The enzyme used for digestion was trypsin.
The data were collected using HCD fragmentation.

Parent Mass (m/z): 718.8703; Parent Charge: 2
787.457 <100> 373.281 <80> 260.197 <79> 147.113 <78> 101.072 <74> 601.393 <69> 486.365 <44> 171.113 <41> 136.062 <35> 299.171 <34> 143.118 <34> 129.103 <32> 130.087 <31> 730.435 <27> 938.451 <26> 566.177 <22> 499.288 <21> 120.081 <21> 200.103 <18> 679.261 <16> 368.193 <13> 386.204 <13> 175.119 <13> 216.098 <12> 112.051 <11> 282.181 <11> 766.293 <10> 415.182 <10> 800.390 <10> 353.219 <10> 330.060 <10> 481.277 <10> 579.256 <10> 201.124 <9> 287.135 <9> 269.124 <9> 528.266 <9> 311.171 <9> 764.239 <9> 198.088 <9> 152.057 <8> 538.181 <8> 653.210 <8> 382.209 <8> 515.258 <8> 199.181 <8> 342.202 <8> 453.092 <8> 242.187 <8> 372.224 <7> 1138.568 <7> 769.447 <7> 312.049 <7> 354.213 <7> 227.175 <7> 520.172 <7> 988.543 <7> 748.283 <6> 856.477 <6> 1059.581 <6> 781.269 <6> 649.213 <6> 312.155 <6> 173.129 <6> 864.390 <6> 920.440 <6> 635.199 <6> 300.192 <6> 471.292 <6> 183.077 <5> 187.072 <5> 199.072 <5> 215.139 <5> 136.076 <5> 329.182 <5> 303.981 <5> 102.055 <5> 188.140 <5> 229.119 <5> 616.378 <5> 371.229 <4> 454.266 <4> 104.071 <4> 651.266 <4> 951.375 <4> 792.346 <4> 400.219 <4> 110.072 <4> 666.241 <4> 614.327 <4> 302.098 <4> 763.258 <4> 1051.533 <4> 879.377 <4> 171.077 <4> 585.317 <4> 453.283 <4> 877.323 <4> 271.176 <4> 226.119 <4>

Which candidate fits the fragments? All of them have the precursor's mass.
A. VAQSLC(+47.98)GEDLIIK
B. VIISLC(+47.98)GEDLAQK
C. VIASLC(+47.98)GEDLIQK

A, which is VAQSLC(+47.98)GEDLIIK.

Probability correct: 90%
Explained peaks:
101.072: Q immonium
102.055: E immonium
129.103: y1-H2O+
130.087: y1-NH3+
143.118: a2+
147.113: y1+
171.113: b2+
173.129: internal SL-CO
187.072: internal GE
198.088: internal QS-H2O
199.181: internal LI-CO
200.103: internal AQ
201.124: internal SL
216.098: internal QS
227.175: internal LI
229.119: internal DL
242.187: y2-H2O+
260.197: y2+
269.124: internal AQS-H2O
271.176: a3+
287.135: internal AQS
299.171: b3+
302.098: internal GED
311.171: internal QSL-H2O
329.182: internal QSL
342.202: internal DLI
368.193: b4-H2O+
373.281: y3+
386.204: b4+
400.219: internal AQSL
415.182: internal GEDL
453.092: internal C(+47.98)GED
471.292: a5+
481.277: b5-H2O+
486.365: y4+
499.288: b5+
601.393: y5+
730.435: y6+
769.447: y7-H2O+
787.457: y7+
920.440: y8-H2O+
938.451: y8+
951.375: b9+
1051.533: y9+
1138.568: y10+